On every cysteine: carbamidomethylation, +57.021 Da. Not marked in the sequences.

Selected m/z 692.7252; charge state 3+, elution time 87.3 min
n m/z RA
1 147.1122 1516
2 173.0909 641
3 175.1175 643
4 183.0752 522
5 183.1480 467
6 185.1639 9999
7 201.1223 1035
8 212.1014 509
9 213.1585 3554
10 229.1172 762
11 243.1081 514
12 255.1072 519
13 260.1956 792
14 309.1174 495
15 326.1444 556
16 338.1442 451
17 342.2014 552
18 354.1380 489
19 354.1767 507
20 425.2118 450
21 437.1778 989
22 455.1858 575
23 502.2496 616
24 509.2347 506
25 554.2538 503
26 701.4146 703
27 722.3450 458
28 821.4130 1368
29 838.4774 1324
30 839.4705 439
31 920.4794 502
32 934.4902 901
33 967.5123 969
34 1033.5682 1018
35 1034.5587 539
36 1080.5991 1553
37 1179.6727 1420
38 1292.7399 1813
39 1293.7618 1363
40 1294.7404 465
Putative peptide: LVEAGNTVLVIEHNLDVIK
Match probability: 0.99
Elemental formula: C93H158N24O29
Monoisotopic mass: 2075.1627 Da
From protein: UvrABC system protein A (uvrA, A0A0K2G7P1)
Residues: 772-790
Neutral mass: 2075.154 Da
Fragment ions: 147.1122 [y1], 185.1639 [a2], 201.1223 [int. TV], 213.1585 [b2], 229.1172 [int. VE], 243.1081 [int. AGN], 260.1956 [y2], 342.2014 [b3], 701.4146 [y6], 838.4774 [y7], 967.5123 [y8], 1080.5991 [y9], 1179.6727 [y10], 1292.7399 [y11]

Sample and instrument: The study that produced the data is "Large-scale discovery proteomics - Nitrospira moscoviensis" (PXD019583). Organism of origin: Nitrospira moscoviensis. Sample details: run type: fraction series; strain: M-1; genome: NZ_CP011801.1; material: cells; medium: NOB mineral salts medium with nitrite; setting: membrane bioreactor, steady state; extract: soluble protein fraction, high pH reversed-phase fractionated; fraction: high pH fraction 6. The digest was prepared with trypsin. The measurements were made on Q Exactive.